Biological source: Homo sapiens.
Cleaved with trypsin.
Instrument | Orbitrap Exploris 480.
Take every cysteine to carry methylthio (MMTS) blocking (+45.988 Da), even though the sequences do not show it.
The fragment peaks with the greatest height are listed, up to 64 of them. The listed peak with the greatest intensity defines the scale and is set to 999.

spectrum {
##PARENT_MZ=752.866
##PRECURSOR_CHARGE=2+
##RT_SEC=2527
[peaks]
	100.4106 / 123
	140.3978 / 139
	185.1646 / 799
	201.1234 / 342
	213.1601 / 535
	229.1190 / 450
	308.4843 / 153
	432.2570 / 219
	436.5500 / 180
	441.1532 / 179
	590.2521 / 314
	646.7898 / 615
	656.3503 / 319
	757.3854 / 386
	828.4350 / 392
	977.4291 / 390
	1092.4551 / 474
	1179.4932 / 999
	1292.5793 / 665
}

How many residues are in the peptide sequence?
The peptide has 14 residues.

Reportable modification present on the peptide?
Nope.

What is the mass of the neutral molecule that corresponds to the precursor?
1503.717 Da. Working: subtract the proton mass 1.00728 from the m/z, then multiply by 2.

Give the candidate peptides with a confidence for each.
LVLSDCATSHGSLR
Certainty: 99%

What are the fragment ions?
432.2570: y4 | 656.3503: y6 | 757.3854: y7 | 828.4350: y8 | 977.4291: y9 | 1092.4551: y10 | 1179.4932: y11 | 590.2521: y11²⁺ | 1292.5793: y12 | 646.7898: y12²⁺ | 213.1601: b2 | 185.1646: a2 | 201.1234: int(LS)

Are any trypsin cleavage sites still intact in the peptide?
Missed sites: 0.

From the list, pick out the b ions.
b2.

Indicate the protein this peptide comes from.
BPI fold-containing family B member 1 (BPIFB1, Q8TDL5), residues 153 to 166.

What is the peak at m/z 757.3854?
mz=757.3854; ion=y7; description=the last 7 residues (TSHGSLR), charge 1+